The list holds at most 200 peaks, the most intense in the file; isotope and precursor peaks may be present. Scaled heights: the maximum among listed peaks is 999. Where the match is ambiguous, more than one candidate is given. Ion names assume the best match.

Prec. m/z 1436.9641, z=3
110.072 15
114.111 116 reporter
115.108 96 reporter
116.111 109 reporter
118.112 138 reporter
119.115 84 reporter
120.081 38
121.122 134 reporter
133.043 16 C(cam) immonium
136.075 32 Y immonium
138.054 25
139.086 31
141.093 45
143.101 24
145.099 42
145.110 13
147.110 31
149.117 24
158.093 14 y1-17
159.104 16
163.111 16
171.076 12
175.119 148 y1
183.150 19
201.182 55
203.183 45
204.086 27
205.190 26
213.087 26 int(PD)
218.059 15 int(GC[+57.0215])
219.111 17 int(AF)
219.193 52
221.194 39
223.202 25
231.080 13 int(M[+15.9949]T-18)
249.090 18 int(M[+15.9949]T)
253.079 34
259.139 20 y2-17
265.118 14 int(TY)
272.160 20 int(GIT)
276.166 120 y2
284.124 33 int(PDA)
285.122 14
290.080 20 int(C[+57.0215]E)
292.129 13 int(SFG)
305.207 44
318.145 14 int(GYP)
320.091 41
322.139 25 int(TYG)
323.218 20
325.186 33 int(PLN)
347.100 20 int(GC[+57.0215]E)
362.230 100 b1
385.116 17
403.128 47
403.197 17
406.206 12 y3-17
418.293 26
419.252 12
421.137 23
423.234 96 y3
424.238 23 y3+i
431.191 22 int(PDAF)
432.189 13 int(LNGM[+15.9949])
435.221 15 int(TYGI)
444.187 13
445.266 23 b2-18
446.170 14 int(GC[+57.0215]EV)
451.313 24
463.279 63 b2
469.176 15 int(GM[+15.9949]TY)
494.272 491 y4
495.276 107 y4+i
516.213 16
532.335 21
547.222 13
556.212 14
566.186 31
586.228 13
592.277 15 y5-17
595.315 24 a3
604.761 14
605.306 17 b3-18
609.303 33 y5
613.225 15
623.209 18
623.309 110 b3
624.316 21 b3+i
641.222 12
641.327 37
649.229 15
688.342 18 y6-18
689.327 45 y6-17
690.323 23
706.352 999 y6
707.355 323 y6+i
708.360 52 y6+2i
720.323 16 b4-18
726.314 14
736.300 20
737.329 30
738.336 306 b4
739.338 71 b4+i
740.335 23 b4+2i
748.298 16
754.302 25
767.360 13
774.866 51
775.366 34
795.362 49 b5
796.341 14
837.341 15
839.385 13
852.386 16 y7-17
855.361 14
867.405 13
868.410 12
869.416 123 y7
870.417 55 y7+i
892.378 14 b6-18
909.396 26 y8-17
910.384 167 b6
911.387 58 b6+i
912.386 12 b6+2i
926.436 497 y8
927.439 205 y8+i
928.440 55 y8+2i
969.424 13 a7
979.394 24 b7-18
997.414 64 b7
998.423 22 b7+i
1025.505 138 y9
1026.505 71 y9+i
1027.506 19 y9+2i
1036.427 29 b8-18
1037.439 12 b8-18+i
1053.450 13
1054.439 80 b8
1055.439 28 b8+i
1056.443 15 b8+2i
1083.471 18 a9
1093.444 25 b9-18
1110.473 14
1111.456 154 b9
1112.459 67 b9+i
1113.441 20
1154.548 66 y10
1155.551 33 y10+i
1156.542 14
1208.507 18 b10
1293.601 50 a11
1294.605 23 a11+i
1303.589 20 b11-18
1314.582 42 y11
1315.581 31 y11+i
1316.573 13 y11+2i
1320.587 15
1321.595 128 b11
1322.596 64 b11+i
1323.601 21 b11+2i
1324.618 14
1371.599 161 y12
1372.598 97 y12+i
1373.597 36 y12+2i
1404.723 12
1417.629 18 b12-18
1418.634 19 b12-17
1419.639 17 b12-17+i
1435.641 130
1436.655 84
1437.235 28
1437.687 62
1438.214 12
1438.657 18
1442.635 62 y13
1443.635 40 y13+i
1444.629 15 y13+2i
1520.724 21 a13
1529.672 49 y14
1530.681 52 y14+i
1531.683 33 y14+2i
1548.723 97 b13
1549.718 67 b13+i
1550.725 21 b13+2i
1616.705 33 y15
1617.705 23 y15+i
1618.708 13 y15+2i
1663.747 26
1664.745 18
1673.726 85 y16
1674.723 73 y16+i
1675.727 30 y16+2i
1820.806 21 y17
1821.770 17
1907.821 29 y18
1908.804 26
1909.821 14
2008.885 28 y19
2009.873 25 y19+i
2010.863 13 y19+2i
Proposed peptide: [+304.2054]-GTC[+57.0215]N[+0.9840]GDSGGPLNLNGM[+15.9949]TYGITSFGSSAGC[+57.0215]EVGYPDAFTR, probability 99%
Chemical formula: C174[13C]7H274N49[15N]O66S3
Theoretical neutral mass: 4307.8989 Da
Share of listed intensity explained: 80%

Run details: This sample is of Penaeus vannamei origin. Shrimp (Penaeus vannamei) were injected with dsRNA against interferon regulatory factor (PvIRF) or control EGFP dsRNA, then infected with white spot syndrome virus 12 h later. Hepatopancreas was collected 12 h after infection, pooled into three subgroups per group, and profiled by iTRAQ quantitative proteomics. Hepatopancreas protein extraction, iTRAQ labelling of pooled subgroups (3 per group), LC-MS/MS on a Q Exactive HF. Recorded for this sample: material: hepatopancreas; treatment: white spot syndrome virus infection; time: 12 h post infection. Proteolysis was carried out with trypsin. The data come from Q Exactive HF.